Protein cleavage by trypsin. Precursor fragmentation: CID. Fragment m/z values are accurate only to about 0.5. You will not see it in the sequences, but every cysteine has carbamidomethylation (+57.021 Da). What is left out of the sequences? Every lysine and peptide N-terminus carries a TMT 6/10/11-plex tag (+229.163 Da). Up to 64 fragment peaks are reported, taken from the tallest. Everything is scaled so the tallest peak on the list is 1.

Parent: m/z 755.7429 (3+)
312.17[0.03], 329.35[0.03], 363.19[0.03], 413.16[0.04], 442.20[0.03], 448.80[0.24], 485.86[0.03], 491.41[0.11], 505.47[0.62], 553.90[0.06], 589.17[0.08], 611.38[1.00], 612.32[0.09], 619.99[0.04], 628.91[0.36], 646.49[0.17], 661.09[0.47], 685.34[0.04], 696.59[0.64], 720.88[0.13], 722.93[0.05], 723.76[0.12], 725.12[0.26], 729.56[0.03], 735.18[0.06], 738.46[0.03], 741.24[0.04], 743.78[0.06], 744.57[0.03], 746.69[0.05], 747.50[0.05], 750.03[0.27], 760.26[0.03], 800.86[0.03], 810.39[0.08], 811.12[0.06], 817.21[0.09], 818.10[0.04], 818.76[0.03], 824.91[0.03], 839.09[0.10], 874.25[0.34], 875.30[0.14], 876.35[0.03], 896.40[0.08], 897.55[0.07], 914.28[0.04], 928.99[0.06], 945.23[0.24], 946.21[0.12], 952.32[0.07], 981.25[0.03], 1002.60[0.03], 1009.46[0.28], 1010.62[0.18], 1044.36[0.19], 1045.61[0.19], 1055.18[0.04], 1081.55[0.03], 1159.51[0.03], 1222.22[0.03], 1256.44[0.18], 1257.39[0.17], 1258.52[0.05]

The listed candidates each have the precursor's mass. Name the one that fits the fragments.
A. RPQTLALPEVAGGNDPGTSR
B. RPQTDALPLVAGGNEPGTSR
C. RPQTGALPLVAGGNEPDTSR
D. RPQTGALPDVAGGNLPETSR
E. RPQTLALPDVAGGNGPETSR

Which one? E, RPQTLALPDVAGGNGPETSR. A count of matched b and y ions gives 20 for A, 16 for B, 7 for C, 9 for D and 28 for E.

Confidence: confident, 99%
Fragment assignments:
363.19,y3
589.17,y5
760.26,y7
817.21,y8
874.25,y9
945.23,y10
1044.36,y11
1159.51,y12
1256.44,y13
628.91,y13^2
685.34,y14^2
720.88,y15^2
413.16,b5^2
896.40,b6
448.80,b6^2
1009.46,b7
505.47,b7^2
661.09,b10^2
696.59,b11^2
725.12,b12^2
810.39,b14^2
839.09,b15^2
1002.60,b18^2
611.38,b9^2 or b3
818.10,y8 isotope
875.30,y9 isotope
946.21,y10 isotope
1010.62,b7 isotope
1257.39,y13 isotope